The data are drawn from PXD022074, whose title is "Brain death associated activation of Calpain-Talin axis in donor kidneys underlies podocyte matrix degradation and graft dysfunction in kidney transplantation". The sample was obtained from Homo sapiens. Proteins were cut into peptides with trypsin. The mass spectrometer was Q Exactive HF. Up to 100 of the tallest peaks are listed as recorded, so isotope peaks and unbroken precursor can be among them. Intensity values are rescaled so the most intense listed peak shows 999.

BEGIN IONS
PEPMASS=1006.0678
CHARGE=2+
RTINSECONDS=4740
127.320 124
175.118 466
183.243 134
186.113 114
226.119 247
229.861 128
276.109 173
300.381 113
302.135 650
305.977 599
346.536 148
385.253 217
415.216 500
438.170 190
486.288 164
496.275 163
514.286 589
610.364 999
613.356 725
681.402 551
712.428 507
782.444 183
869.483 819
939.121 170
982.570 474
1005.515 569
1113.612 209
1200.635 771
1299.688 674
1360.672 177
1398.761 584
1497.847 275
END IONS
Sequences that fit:
1. SDVLVVVVSMLSTAPQPIR [high, 99%]
Modified residues: none | Chemical formula: C89H155N23O27S | Calculated monoisotopic mass: 2010.1183 Da | Intensity explained: 79% | Cleavages seen: 14 of 18 | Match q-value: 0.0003 | From protein: ADP-ribosylation factor-binding protein GGA1 (GGA1, Q9UJY5) | Residues: 538-556 | Neutral mass: 2010.121 Da | Residues the ladder does not order: S1-V3, P15-Q16, P17-I18
Identified fragments: y1 = 175.118, int. PQ = 226.119, b3 = 302.135, y3 = 385.253, b4 = 415.216, a5 = 486.288, b5-H2O = 496.275, b5 = 514.286, y5 = 610.364, b6 = 613.356, y6 = 681.402, b7 = 712.428, y7 = 782.444, y8 = 869.483, y9 = 982.570, y10 = 1113.612, y11 = 1200.635, y12 = 1299.688, y13 = 1398.761, y14 = 1497.847